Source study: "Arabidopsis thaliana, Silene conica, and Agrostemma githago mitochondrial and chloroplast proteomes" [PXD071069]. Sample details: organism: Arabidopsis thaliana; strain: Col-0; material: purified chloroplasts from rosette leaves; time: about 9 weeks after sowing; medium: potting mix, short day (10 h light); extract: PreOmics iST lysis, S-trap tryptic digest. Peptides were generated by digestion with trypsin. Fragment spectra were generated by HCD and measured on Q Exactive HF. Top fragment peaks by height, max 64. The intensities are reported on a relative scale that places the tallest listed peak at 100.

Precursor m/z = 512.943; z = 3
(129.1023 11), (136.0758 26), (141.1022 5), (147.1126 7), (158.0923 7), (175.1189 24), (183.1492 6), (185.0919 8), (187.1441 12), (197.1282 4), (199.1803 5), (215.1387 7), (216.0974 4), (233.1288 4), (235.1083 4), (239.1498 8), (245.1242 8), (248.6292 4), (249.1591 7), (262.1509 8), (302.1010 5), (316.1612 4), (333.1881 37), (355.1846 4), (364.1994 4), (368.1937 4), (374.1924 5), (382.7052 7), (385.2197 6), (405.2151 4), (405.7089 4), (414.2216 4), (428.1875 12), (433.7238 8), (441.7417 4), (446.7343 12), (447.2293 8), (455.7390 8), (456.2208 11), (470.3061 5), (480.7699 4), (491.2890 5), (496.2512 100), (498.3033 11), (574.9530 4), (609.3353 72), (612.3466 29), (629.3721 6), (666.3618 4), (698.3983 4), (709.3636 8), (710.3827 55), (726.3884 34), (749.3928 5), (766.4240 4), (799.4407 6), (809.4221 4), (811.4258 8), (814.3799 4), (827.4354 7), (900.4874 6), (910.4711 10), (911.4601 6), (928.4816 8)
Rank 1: VRELNNTTLYASR
Confidence in the match: confident, 99%
Competing matches: n/a
Modified residues: none
Molecular formula: C65H109N21O22
Protein: Lipoxygenase 2, chloroplastic (LOX2, P38418)
Precursor neutral mass: 1535.807 Da
Order not fixed by the main ion series: V1-E3
What each peak is: 136.0758 (Imm-Y), 158.0923 (y1-NH3), 175.1189 (y1), 187.1441 (internal TL-CO), 197.1282 (internal TL-H2O), 215.1387 (internal TL), 216.0974 (internal NT), 235.1083 (internal YA), 239.1498 (b2-NH3), 245.1242 (y2-NH3), 248.6292 (y4²⁺), 262.1509 (y2), 316.1612 (y3-NH3), 333.1881 (y3), 355.1846 (b6-NH3²⁺), 368.1937 (b3-NH3), 385.2197 (b3), 405.2151 (b7-H2O²⁺), 405.7089 (b7-NH3²⁺), 414.2216 (b7²⁺), 455.7390 (b8-H2O²⁺), 470.3061 (a4), 496.2512 (y4), 498.3033 (b4), 609.3353 (y5), 612.3466 (b5), 698.3983 (a6), 709.3636 (b6-NH3), 710.3827 (y6), 726.3884 (b6), 799.4407 (a7), 809.4221 (b7-H2O), 811.4258 (y7), 827.4354 (b7), 900.4874 (a8), 910.4711 (b8-H2O), 911.4601 (b8-NH3), 928.4816 (b8)